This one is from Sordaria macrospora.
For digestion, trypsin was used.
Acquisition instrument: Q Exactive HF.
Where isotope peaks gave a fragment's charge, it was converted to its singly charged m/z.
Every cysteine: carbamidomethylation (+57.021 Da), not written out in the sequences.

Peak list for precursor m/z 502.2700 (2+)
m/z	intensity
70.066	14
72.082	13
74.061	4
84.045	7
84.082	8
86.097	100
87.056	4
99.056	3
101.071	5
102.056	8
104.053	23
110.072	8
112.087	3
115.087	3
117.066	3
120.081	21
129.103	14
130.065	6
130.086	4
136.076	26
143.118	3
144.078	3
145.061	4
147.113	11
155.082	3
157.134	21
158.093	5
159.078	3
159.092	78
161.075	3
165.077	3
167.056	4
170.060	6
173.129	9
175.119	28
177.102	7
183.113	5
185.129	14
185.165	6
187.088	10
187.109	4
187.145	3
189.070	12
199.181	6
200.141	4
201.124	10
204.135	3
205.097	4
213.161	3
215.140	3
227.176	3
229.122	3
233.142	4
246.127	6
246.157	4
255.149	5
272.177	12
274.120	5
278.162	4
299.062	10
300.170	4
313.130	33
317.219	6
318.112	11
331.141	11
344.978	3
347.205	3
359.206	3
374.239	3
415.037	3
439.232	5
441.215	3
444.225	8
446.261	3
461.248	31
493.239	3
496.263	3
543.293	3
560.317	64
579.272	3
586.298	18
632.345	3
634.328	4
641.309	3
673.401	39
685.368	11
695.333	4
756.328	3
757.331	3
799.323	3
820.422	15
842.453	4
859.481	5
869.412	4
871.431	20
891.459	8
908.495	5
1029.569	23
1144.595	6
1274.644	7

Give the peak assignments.
* 175.119 = y1 +R
* 246.157 = y2 +A
* 347.205 = y3 +T
* 461.248 = y4 +N
* 560.317 = y5 +V
* 673.401 = y6 +L
* 859.481 = y7 +W
* 145.061 = b2 +GS
* 331.141 = b3 +W
* 444.225 = b4 +L
* 543.293 = b5 +V
* 158.093 = y1-NH3
* 842.453 = y7-NH3
* 313.130 = b3-H2O
* 117.066 = a2
* 185.165 = int. LV-CO
* 213.161 = int. LV
* 246.127 = int. SW-CO
* 272.177 = int. WL-CO
* 274.120 = int. SW
* 300.170 = int. WL
* 72.082 = immonium V
* 74.061 = immonium T
* 86.097 = immonium L/I
* 87.056 = immonium N
* 112.087 = immonium R-NH3
* 159.092 = immonium W

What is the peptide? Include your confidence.
GSWLVNTAR, 99%

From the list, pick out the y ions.
y1, y2, y3, y4, y5, y6 and y7.

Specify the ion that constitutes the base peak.
m/z 86.097 is identified as immonium L/I, representing the immonium ion of leucine or isoleucine.

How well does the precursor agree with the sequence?
Error in ppm: +0.8 (calculated m/z 502.2696).

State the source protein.
Formate dehydrogenase (SMACR_02657, A0A8S9A2M9), residues 324 to 332.